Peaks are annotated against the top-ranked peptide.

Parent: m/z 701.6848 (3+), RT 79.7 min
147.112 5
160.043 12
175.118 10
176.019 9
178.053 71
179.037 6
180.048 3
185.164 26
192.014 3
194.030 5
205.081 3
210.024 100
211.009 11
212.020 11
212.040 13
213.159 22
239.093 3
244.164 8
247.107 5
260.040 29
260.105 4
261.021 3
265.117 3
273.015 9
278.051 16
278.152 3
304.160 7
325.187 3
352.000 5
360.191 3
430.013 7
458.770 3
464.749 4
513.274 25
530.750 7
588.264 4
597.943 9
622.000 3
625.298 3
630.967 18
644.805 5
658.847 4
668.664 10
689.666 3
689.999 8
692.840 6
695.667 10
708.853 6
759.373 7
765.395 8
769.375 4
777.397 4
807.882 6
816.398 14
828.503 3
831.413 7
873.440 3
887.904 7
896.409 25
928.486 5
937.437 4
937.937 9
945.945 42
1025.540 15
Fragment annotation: 175.118: y1 | 185.164: a2 | 213.159: b2 | 304.160: y2 | 513.274: b9-H2O++ | 530.750: y8++ | 588.264: y9++ | 597.943: y14+++ | 630.967: y15+++ | 644.805: y10++ | 668.664: y16+++ | 708.853: y11++ | 759.373: y12++ | 807.882: y13-NH3++ | 816.398: y13++ | 887.904: y14-NH3++ | 896.409: y14++ | 937.437: y15-NH3++ | 937.937: y15-NH3++ M+1 | 945.945: y15++ | 1025.540: b9-H2O
Best hit: VIVC[Carbamidomethyl]NTKLDNNWGREER (confidence 99%)
Modified residues: carbamidomethylation on C4
Formula: C88H143N29O29S
Matched intensity: 39%
Bond coverage: 11 of 16
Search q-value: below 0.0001
Protein: Galectin-3 (LGALS3, P17931)
Position in protein: 170-186
Stretches of unproven order: N10-E15

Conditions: The study covers Homo sapiens and Mus musculus. Protease for the digest: trypsin. Spectrometer: Q Exactive.